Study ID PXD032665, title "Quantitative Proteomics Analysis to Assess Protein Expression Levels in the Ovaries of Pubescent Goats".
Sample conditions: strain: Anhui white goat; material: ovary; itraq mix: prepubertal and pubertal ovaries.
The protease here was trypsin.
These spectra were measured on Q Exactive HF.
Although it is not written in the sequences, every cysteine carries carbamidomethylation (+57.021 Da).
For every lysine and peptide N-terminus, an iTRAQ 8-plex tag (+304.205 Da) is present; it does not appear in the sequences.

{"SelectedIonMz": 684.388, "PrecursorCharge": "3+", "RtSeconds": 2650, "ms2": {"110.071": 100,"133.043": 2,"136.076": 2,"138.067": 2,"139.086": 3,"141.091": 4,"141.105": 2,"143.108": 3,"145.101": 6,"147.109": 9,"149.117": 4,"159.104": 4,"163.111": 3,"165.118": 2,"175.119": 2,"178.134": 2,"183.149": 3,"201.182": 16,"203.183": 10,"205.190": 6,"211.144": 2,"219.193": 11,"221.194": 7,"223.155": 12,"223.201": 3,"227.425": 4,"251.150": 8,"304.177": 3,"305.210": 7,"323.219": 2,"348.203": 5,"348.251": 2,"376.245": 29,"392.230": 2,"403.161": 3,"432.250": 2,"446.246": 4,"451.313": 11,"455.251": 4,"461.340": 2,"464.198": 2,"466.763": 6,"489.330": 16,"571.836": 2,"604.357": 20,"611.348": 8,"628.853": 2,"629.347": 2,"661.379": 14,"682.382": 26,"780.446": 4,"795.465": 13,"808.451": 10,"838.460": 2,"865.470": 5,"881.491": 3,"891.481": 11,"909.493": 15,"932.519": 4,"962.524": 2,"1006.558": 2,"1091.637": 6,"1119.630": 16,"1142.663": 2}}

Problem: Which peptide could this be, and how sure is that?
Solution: ALN[Deamidated]GFTPLHIACK
ID confidence: 99%

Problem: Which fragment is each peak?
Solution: 451.31 -> y1, 611.35 -> y2, 682.38 -> y3, 795.47 -> y4, 932.52 -> y5, 466.76 -> y5^2+, 1142.66 -> y7, 571.84 -> y7^2+, 838.46 -> y12^2+, 376.25 -> b1, 489.33 -> b2, 604.36 -> b3, 661.38 -> b4, 808.45 -> b5, 909.49 -> b6, 1006.56 -> b7, 1119.63 -> b8, 628.85 -> b9^2+, 891.48 -> b6-H2O, 348.25 -> a1, 461.34 -> a2, 780.45 -> a5, 1091.64 -> a8, 183.15 -> internal-PL-CO, 211.14 -> internal-PL, 223.16 -> internal-LH-CO, 251.15 -> internal-LH, 348.20 -> internal-PLH, 110.07 -> immonium H, 133.04 -> immonium C(cam), 305.21 -> intact tag